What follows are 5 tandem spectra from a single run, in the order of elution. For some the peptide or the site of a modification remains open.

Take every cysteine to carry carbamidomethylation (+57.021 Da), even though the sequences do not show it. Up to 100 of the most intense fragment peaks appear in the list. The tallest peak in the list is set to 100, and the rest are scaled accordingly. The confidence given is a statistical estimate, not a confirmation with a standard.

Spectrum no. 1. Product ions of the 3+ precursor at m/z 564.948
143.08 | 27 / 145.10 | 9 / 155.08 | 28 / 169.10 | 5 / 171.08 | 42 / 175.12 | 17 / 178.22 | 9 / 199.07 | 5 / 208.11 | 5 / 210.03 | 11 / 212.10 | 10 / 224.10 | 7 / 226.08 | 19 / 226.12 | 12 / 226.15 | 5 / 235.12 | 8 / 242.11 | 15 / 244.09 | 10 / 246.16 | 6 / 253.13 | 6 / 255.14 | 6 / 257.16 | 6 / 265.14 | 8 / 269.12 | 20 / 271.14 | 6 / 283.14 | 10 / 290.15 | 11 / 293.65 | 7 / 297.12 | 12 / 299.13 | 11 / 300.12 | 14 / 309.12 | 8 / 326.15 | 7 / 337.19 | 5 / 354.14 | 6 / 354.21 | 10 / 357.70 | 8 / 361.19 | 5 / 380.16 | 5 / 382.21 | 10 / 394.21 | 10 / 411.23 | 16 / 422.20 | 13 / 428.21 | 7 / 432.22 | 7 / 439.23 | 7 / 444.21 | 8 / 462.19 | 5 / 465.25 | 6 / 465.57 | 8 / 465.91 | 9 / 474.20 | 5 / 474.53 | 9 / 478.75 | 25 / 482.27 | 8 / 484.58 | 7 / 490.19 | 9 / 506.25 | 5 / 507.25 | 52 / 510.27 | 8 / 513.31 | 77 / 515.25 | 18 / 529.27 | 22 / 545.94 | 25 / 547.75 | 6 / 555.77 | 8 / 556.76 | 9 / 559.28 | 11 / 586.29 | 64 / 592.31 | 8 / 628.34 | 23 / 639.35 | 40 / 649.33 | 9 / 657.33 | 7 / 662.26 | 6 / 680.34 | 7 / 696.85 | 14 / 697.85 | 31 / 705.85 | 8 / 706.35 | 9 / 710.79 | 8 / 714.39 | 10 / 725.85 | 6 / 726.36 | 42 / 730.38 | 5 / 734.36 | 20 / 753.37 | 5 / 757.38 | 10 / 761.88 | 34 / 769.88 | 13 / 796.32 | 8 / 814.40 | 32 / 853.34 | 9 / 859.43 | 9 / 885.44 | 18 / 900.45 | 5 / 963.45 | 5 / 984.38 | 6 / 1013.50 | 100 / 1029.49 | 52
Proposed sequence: GP[+15.9949]AGPNGIP[+15.9949]GEKGPAGER
P(correct): 60%
Other candidates: GPAGP[+15.9949]NGIP[+15.9949]GEKGPAGER (confidence 10%)
Identified fragments (first sequence):
m/z 175.12: y1
m/z 361.19: y3
m/z 432.22: y4
m/z 529.27: y5
m/z 265.14: y5(2+)
m/z 586.29: y6
m/z 293.65: y6(2+)
m/z 714.39: y7
m/z 357.70: y7(2+)
m/z 900.45: y9
m/z 1013.50: y10
m/z 507.25: y10(2+)
m/z 592.31: y12(2+)
m/z 649.33: y13(2+)
m/z 697.85: y14(2+)
m/z 726.36: y15(2+)
m/z 484.58: y15(3+)
m/z 761.88: y16(2+)
m/z 545.94: y17(3+)
m/z 171.08: b2
m/z 242.11: b3
m/z 299.13: b4
m/z 680.34: b8
m/z 753.37: y16-NH3(2+)
m/z 224.10: b3-H2O
m/z 143.08: a2
m/z 271.14: a4
m/z 559.28: precursor-NH3(3+)
m/z 226.12: int(AGP)
m/z 269.12: int(GPN)
m/z 283.14: int(GPAG)
m/z 300.12: int(P[+15.9949]GE)
m/z 326.15: int(GPNG)
m/z 354.21: int(KGPA)
m/z 382.21: int(PNGI)
m/z 428.21: int(P[+15.9949]GEK)

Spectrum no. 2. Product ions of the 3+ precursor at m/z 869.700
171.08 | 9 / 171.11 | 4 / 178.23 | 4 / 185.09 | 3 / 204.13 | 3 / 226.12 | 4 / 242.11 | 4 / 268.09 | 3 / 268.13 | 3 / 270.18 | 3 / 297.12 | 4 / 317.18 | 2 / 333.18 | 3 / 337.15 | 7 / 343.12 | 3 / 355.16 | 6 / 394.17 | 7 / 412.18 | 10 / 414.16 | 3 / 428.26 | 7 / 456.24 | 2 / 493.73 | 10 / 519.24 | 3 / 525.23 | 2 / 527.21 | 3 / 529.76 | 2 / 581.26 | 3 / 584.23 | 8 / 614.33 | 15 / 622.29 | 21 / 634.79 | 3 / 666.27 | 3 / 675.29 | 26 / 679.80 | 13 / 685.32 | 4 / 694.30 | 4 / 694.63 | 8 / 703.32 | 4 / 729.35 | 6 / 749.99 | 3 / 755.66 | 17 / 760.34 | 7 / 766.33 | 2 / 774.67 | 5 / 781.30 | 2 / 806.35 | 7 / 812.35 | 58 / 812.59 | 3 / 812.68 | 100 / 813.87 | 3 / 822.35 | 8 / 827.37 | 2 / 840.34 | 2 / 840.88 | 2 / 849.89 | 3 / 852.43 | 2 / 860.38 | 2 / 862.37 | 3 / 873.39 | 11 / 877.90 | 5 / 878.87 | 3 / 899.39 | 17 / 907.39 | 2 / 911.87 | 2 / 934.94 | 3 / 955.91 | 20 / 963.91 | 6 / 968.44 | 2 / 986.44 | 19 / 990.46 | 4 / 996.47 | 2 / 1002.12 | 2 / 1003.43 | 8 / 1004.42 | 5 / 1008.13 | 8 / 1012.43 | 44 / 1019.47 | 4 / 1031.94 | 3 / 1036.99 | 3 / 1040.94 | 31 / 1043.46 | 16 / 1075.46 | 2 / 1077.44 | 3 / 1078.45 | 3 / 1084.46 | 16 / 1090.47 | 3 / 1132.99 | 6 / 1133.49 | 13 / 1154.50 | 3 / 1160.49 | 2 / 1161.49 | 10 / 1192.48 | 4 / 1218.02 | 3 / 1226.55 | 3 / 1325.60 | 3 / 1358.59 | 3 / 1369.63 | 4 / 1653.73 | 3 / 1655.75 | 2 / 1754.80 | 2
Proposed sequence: GDP[+15.9949]GPSGPP[+15.9949]GP[+15.9949]P[+15.9949]GDDGERGDDGEVGPR
P(correct): 40%
Other candidates: GDP[+15.9949]GPSGP[+15.9949]P[+15.9949]GPP[+15.9949]GDDGERGDDGEVGPR (confidence 25%)
Identified fragments (first sequence):
m/z 428.26: y4
m/z 614.33: y6
m/z 729.35: y7
m/z 622.29: y12(2+)
m/z 1358.59: y13
m/z 679.80: y13(2+)
m/z 822.35: y16(2+)
m/z 878.87: y17(2+)
m/z 907.39: y18(2+)
m/z 963.91: y19(2+)
m/z 1012.43: y20(2+)
m/z 1040.94: y21(2+)
m/z 1084.46: y22(2+)
m/z 1132.99: y23(2+)
m/z 1161.49: y24(2+)
m/z 774.67: y24(3+)
m/z 1218.02: y25(2+)
m/z 812.35: y25(3+)
m/z 343.12: b4
m/z 527.21: b6
m/z 584.23: b7
m/z 1077.44: b12
m/z 1003.43: y20-H2O(2+)
m/z 1031.94: y21-H2O(2+)
m/z 1075.46: y22-H2O(2+)
m/z 268.09: b3-H2O
m/z 242.11: int(GPS)
m/z 268.13: int(P[+15.9949]GP)
m/z 355.16: int(P[+15.9949]GPS)
m/z 412.18: int(P[+15.9949]GPSG)
m/z 812.68: y25(3+) M+1
m/z 1078.45: b12 M+1
m/z 1133.49: y23(2+) M+1

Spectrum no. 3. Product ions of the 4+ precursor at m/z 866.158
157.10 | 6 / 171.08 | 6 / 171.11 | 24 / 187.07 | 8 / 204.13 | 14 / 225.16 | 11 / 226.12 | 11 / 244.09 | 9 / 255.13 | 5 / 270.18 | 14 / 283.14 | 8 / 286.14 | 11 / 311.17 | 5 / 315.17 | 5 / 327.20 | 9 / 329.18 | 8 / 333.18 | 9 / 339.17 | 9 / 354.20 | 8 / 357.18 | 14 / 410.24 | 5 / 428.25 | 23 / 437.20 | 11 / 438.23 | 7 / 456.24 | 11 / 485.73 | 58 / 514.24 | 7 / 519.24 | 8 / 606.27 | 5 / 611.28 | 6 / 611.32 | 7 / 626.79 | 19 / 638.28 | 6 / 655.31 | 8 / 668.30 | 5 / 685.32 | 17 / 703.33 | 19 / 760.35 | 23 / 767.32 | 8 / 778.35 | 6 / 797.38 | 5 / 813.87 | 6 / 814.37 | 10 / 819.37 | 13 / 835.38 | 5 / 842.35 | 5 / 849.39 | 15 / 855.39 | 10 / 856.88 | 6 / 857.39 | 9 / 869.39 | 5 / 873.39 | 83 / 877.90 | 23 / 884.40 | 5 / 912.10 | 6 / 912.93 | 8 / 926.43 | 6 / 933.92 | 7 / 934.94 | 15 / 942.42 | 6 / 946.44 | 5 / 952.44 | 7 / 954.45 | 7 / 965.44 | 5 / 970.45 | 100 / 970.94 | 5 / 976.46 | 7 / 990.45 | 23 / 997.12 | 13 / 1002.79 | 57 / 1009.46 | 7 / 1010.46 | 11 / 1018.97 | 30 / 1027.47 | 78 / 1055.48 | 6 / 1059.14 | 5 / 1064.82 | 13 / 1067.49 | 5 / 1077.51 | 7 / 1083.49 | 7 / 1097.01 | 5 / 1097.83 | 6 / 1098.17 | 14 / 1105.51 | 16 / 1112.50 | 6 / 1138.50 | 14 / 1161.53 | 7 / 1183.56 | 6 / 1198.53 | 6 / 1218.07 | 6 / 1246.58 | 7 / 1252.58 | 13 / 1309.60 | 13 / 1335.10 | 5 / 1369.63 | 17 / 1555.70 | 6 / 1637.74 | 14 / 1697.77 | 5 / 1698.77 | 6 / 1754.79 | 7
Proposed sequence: GLVGEP[+15.9949]GPAGSKGESGNKGEP[+15.9949]GSAGPQGPP[+15.9949]GPSGEEGK
P(correct): 35%
Other candidates: none
Identified fragments:
m/z 204.13: y2
m/z 333.18: y3
m/z 519.24: y5
m/z 606.27: y6
m/z 703.33: y7
m/z 760.35: y8
m/z 873.39: y9
m/z 437.20: y9(2+)
m/z 970.45: y10
m/z 485.73: y10(2+)
m/z 1027.47: y11
m/z 514.24: y11(2+)
m/z 1252.58: y13
m/z 626.79: y13(2+)
m/z 1309.60: y14
m/z 655.31: y14(2+)
m/z 1637.74: y18
m/z 819.37: y18(2+)
m/z 976.46: y21(2+)
m/z 1198.53: y26(2+)
m/z 1002.79: y33(3+)
m/z 1064.82: y35(3+)
m/z 1097.83: y36(3+)
m/z 171.11: b2
m/z 270.18: b3
m/z 327.20: b4
m/z 456.24: b5
m/z 912.93: b20(2+)
m/z 1105.51: b25(2+)
m/z 1218.07: b27(2+)
m/z 1246.58: b28(2+)
m/z 315.17: y3-H2O
m/z 685.32: y7-H2O
m/z 855.39: y9-H2O
m/z 952.44: y10-H2O
m/z 1009.46: y11-H2O
m/z 1138.50: y12-NH3
m/z 438.23: b5-H2O
m/z 1097.01: b25-NH3(2+)
m/z 428.25: a5
m/z 157.10: int(VG)
m/z 171.08: int(P[+15.9949]G)
m/z 187.07: int(GE)
m/z 226.12: int(PQ)
m/z 283.14: int(GPQ)
m/z 286.14: int(VGE)
m/z 339.17: int(P[+15.9949]GPA)
m/z 1098.17: y36(3+) M+1

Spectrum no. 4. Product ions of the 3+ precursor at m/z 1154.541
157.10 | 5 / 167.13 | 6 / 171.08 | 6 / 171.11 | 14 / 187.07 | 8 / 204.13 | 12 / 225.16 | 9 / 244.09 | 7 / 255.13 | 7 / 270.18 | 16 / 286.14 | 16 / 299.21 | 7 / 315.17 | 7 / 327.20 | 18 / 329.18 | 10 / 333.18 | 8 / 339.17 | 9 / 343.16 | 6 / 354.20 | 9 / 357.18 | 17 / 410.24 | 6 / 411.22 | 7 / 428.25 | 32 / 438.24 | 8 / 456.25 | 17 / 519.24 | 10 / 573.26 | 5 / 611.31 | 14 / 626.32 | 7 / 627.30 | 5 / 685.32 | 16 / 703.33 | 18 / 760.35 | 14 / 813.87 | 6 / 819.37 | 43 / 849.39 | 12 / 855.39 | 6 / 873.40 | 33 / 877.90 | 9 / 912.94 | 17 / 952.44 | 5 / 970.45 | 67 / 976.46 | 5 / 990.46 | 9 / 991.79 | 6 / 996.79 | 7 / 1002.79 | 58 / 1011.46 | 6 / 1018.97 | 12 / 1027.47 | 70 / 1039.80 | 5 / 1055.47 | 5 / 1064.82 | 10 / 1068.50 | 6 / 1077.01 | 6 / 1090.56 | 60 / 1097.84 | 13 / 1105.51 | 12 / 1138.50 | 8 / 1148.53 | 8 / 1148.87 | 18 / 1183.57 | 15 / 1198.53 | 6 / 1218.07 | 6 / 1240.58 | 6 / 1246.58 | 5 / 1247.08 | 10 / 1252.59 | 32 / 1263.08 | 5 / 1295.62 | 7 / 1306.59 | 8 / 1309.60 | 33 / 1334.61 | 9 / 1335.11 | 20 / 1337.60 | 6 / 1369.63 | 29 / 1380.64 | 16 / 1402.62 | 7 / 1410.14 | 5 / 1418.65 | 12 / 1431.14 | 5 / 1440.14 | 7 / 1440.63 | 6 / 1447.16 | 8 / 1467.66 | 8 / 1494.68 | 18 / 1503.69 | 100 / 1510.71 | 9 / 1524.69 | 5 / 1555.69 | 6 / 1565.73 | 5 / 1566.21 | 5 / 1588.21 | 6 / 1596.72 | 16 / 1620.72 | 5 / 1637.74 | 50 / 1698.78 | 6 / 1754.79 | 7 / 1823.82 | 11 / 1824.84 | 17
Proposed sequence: GLVGEP[+15.9949]GPAGSKGESGNKGEP[+15.9949]GSAGPQGPP[+15.9949]GPSGEEGK
P(correct): 90%
Other candidates: none
Explained intensity: 68%
Identified fragments:
m/z 204.13: y2
m/z 333.18: y3
m/z 519.24: y5
m/z 703.33: y7
m/z 760.35: y8
m/z 873.40: y9
m/z 970.45: y10
m/z 1027.47: y11
m/z 1252.59: y13
m/z 1309.60: y14
m/z 1380.64: y15
m/z 1467.66: y16
m/z 1524.69: y17
m/z 1637.74: y18
m/z 819.37: y18(2+)
m/z 1823.82: y20
m/z 976.46: y21(2+)
m/z 1198.53: y26(2+)
m/z 1334.61: y29(2+)
m/z 1418.65: y31(2+)
m/z 1447.16: y32(2+)
m/z 1503.69: y33(2+)
m/z 1596.72: y35(2+)
m/z 1064.82: y35(3+)
m/z 1097.84: y36(3+)
m/z 171.11: b2
m/z 270.18: b3
m/z 327.20: b4
m/z 456.25: b5
m/z 626.32: b7
m/z 1510.71: b17
m/z 912.94: b20(2+)
m/z 1077.01: b24(2+)
m/z 1105.51: b25(2+)
m/z 1218.07: b27(2+)
m/z 1246.58: b28(2+)
m/z 315.17: y3-H2O
m/z 685.32: y7-H2O
m/z 343.16: y7-H2O(2+)
m/z 855.39: y9-H2O
m/z 952.44: y10-H2O
m/z 1138.50: y12-NH3
m/z 1620.72: y18-NH3
m/z 1410.14: y31-NH3(2+)
m/z 1494.68: y33-H2O(2+)
m/z 1588.21: y35-NH3(2+)
m/z 438.24: b5-H2O
m/z 1068.50: b24-NH3(2+)
m/z 299.21: a4
m/z 428.25: a5
m/z 1148.53: precursor-H2O(3+)
m/z 1148.87: precursor-NH3(3+)
m/z 157.10: int(VG)
m/z 171.08: int(P[+15.9949]G)
m/z 187.07: int(GE)
m/z 286.14: int(VGE)
m/z 339.17: int(P[+15.9949]GPA)
m/z 1247.08: b28(2+) M+1
m/z 1335.11: y29(2+) M+1

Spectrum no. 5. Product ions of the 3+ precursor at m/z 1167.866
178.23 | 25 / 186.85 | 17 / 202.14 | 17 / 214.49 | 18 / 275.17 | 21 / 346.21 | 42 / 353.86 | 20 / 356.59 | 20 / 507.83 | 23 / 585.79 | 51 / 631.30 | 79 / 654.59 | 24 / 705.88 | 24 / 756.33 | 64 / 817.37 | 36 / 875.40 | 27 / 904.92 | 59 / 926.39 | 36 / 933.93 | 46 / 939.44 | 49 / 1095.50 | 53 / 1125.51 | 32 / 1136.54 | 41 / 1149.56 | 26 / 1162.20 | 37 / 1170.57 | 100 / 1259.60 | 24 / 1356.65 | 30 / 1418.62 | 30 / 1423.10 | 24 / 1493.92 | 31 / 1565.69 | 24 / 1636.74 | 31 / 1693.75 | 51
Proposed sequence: GAP[+15.9949]GDRGEP[+15.9949]GPP[+15.9949]GPAGFAGPP[+15.9949]GADGQPGAKGEP[+15.9949]GDAGAK
P(correct): 30%
Other candidates: none
Identified fragments:
m/z 275.17: y3
m/z 346.21: y4
m/z 631.30: y7
m/z 817.37: y9
m/z 1170.57: y13
m/z 585.79: y13(2+)
m/z 904.92: y20(2+)
m/z 756.33: b8
m/z 926.39: b10
m/z 1418.62: b16
m/z 1565.69: b17
m/z 1636.74: b18
m/z 1693.75: b19
m/z 1162.20: precursor-NH3(3+)

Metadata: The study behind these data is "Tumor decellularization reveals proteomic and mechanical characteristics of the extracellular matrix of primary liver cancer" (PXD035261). Taxonomy: Homo sapiens. The proteins were cleaved with trypsin. Acquisition details: instrument Orbitrap Fusion Lumos, fragmentation HCD.